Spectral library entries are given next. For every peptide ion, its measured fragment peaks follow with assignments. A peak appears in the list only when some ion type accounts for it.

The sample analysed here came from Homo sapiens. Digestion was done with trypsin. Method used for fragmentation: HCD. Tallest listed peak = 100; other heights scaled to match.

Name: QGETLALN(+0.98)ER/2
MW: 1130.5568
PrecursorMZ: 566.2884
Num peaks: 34
158.093 3 a2
168.077 16 b2-H2O
169.061 6 b2-NH3
175.120 22 y1
186.088 2 b2
187.072 2 int. GE
187.145 4 int. TL-CO
213.088 6 int. ET-H2O
215.141 2 int. TL
231.099 2 int. ET
286.153 5 y2-H2O
287.135 5 a3
297.121 8 b3-H2O
298.105 8 b3-NH3
304.163 100 y2
315.131 4 b3
398.169 3 b4-H2O
399.153 16 b4-NH3
402.163 2 y3-NH3
419.190 9 y3
511.253 4 b5-H2O
512.240 3 b5-NH3
532.276 12 y4
557.286 3 precursor-H2O++
582.291 7 b6-H2O
586.290 2 y5-NH3
603.313 40 y5
695.378 2 b7-H2O
716.398 16 y6
810.404 11 b8-H2O
817.444 12 y7
928.478 2 y8-H2O
946.492 5 y8
1003.507 4 y9
Est. probability: 99%

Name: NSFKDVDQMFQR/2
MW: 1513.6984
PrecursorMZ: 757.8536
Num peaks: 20
120.081 47 imm. F
174.087 17 a2
175.118 15 y1
184.072 4 b2-H2O
202.082 35 b2
276.171 16 int. FK
331.141 12 b3-H2O
349.150 16 b3
583.784 29 y9++
592.267 15 b5
657.321 21 y10++
700.831 22 y11++
709.343 24 y5
748.845 19 precursor-H2O++
749.346 26 precursor-NH3++
824.370 36 y6
923.439 33 y7
1038.466 100 y8
1166.559 44 y9
1313.644 23 y10
Est. probability: 99%